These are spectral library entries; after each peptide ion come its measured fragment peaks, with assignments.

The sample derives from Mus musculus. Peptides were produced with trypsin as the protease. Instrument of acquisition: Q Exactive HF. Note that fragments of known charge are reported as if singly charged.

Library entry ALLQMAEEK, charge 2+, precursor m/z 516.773
147.113 11 y1+
156.102 1
157.097 1
157.134 65 a2+
167.082 2
173.128 2
175.090 1
175.120 6
183.113 8
185.129 43 b2+
185.165 6
199.181 11 internal LL-CO
201.087 6 internal AE
201.124 38
211.108 6
215.624 1
217.135 1
225.123 2
226.119 6
227.176 4 internal LL
229.118 24
234.145 2
240.134 3
242.150 23 internal LQ
251.122 7
254.114 5
258.145 11 y2-H2O+
259.093 3 internal EE
264.150 23
276.156 18 y2+
298.213 3 b3+
330.130 2 internal AEE
331.144 2 internal QMA
332.128 6 internal MAE
342.148 11
353.182 1
357.213 1
360.159 6
367.197 2
371.193 2
373.191 4 internal LQM
385.208 2
387.188 10 y3-H2O+
405.198 8 y3+
409.244 2 b4-NH3+
430.242 21
439.261 5
442.176 2
443.158 2
460.186 2 internal QMAE
461.170 1 internal MAEE
467.263 2
476.236 26 y4+
479.231 1
509.282 6
510.268 8
522.315 1
527.294 100
543.830 1
555.777 1
566.600 1
573.272 1
606.294 1
607.276 62 y5+
622.281 3
652.404 13
658.375 3
662.836 1
666.544 1
674.362 27
717.323 11 y6-H2O+
718.307 37 y6-NH3+
729.508 1
735.335 52 y6+
757.385 2 b7+
789.403 1
805.403 43
813.381 3
821.384 2
848.419 98 y7+
877.514 2
935.207 1
961.504 2 y8+
Match confidence: very strong

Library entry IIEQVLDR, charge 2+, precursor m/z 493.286
141.066 4
143.118 13
147.076 3
147.113 13
157.097 3
158.092 3 y1-NH3+
159.076 7
159.092 2
169.097 1
169.134 8
171.113 3
173.129 3
175.119 30 y1+
183.113 4
185.092 3
185.165 10
187.071 2
187.108 1
187.144 6
195.076 2
195.102 1
197.129 3
199.180 63 a2+
201.123 15
211.144 1
212.103 3
213.160 11
215.139 14
217.137 7
223.155 9
223.165 1
226.119 3
227.103 1
227.175 22 b2+
229.118 18
229.129 1
240.098 14
240.134 3
243.134 7
244.093 4
244.166 1
246.156 2
249.160 3
258.108 7
262.139 5
281.149 5
286.139 21
290.146 6 y2+
311.171 4
319.172 2
322.187 12
325.187 5
339.166 5
353.182 5
353.219 14
356.219 4 b3+
369.175 2
371.229 3
374.214 6
375.223 12
391.162 3
403.229 12 y3+
437.215 1
437.722 1
475.866 1
477.242 14
486.257 7
487.299 12
488.267 1
502.298 21 y4+
504.268 16
517.310 3
544.320 1
559.358 2
560.342 8
575.340 8
583.342 1 b5+
588.346 83
613.333 2 y5-NH3+
617.350 14
630.357 20 y5+
631.343 17
641.304 2
684.330 1
688.420 2
729.543 2
730.433 14
735.401 2
741.384 10 y6-H2O+
744.404 1
758.453 54
759.399 100 y6+
801.446 15
855.471 3
872.486 10 y7+
873.482 62
1207.609 8
Match confidence: very strong

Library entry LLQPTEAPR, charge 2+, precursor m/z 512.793
147.077 2
147.113 1
155.082 3
157.061 1
157.134 3
159.076 5
172.108 5
173.056 22
175.072 4
175.119 5 y1+
181.098 1
185.129 2
186.088 4
187.145 2
190.082 20
197.129 2
199.181 20 a2+
209.093 2
215.139 6
219.113 1
225.124 1
227.176 10 b2+
231.098 1 internal TE
239.073 4
242.150 5 internal LQ
254.150 2
255.145 8 y2-NH3+
272.173 5 y2+
274.103 2
283.140 53
291.130 16
294.181 5
310.140 2
320.124 12
335.680 4 y6++
343.209 12 y3+
349.151 2
351.204 2
355.235 3 b3+
367.193 8
368.229 9
370.173 2
396.224 13
399.188 2 internal PTEA
404.214 7
435.186 1
439.229 1
440.235 2
446.204 3
447.236 1
448.240 5
462.236 4
472.252 3 y4+
479.261 5
497.275 4
515.225 1
554.293 3
559.286 1
573.301 9 y5+
602.257 2
609.337 4
620.269 4
623.278 3
652.341 3 y6-H2O+
668.336 1
669.323 4
670.353 100 y6+
686.348 17
780.400 34 y7-H2O+
781.384 8 y7-NH3+
798.412 16 y7+
Match confidence: very strong

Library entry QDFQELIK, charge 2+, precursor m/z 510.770
142.068 14
147.113 38 y1+
156.077 24
157.134 4
158.092 2
159.076 3
159.091 3
165.102 4
167.081 2
169.133 3
173.128 9
175.071 3
175.119 39
181.061 5
183.113 5
185.092 2
185.165 3
187.090 35
191.118 6
197.129 3
199.180 14
201.123 11
215.140 4
217.081 3
219.113 5
219.149 3
226.082 4 b2-H2O+
227.067 2 b2-NH3+
231.113 3
233.164 2
235.094 27
235.107 2
235.119 37
240.134 16
243.133 3
247.039 4
249.124 19
253.130 100
258.107 9
259.093 9
260.197 20 y2+
263.088 9
272.172 20
276.134 7
277.119 6
326.114 3
328.129 2
329.183 2
352.199 4
373.280 5 y3+
375.235 12
380.716 3 y6-NH3++
388.150 10
390.134 4
391.163 3 b3+
405.177 4
406.161 4
416.261 10
454.245 3
458.251 19
458.286 4
471.293 3
472.193 3
490.262 8
493.258 2
502.195 4 b4-NH3+
502.322 20 y4+
508.970 2
537.204 3
545.305 30
571.336 11
603.341 3
604.348 5
613.356 12 y5-NH3+
623.266 2
628.309 2
630.247 19 b5-H2O+
630.382 14 y5+
632.337 37
650.360 2
686.359 3
690.378 20
691.380 42
729.551 3
742.407 3
743.338 20 b6-H2O+
745.421 18
757.404 4
758.351 2
761.415 19
762.419 45
774.147 2
777.452 7 y6+
794.400 2
811.424 2
865.264 2
885.467 2
892.475 4 y7+
964.350 3
1002.523 47
Match confidence: very strong

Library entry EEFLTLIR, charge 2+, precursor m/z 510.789
143.118 1
147.113 5
157.060 1
157.134 4
158.092 2 y1-NH3+
159.092 3
162.604 1
163.075 2
167.081 3
169.134 2
171.113 1
173.128 2
175.119 35 y1+
180.279 1
183.149 4
185.128 4
185.165 2
187.144 7 internal LT-CO
195.076 8
196.061 2
197.128 3 internal LT-H2O
199.181 22 internal LI-CO
201.123 4
203.102 2
204.134 2
207.112 2
209.092 2
211.145 1
211.234 1
213.087 9
215.139 9 internal LT
223.071 1
226.118 3
227.176 8 internal LI
231.097 18 a2+
232.159 1
233.165 8
237.134 2
241.082 8 b2-H2O+
245.115 13
246.737 1
249.123 1
256.144 9
259.075 5
259.093 15 b2+
271.176 4 y2-NH3+
284.139 4
288.202 13 y2+
289.104 24
331.151 2
338.145 1
344.197 1
358.147 5
369.225 15
375.053 1
388.150 8 b3-H2O+
401.287 26 y3+
413.719 2
423.235 2
454.243 2
454.840 1
464.261 2
481.920 1
502.335 86 y4+
503.303 1
530.291 1
530.329 3
531.331 4
548.356 2
551.301 5
597.407 3 y5-H2O+
611.341 3
615.419 45 y5+
642.881 2
644.419 7
661.257 2
674.383 2
696.348 21
729.589 2
742.484 8
762.486 49 y6+
768.401 9
790.483 2
793.398 100
821.452 4
837.508 3
865.427 3
879.253 2
908.483 4
Match confidence: very strong

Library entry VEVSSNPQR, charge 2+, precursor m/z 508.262
144.934 3
147.113 6
165.828 3
174.549 3
175.120 5 y1+
201.124 58 a2+
218.150 7
229.119 71 b2+
239.113 4
249.099 5
251.103 24
267.109 13
291.659 4
328.462 4
400.231 22 y3+
479.256 6
582.286 6
601.307 10 y5+
613.096 4
636.273 12
662.409 5
671.323 9
688.339 74 y6+
749.363 35
787.406 100 y7+
815.656 7
878.403 19
916.448 11 y8+
934.428 6
1015.468 53
Match confidence: very strong